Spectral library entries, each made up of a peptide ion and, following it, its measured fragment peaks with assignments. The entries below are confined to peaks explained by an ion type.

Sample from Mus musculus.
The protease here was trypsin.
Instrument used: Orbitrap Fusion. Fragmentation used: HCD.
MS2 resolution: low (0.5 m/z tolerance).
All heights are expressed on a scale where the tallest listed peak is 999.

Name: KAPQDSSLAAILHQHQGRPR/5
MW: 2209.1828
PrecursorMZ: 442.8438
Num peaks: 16
157.14 290 y1-H2O
175.14 328 y1
272.20 316 y2
314.20 249 b6^2
438.58 668 y11^3
462.04 999 y12^3
508.26 539 y8^2
540.27 287 b5
564.99 982 y9^2
621.50 499 y10^2
656.84 498 y11^2
692.55 828 y12^2
714.27 114 b7
748.95 132 y13^2
792.54 107 y14^2
970.42 32 b18^2
Confidence: 99%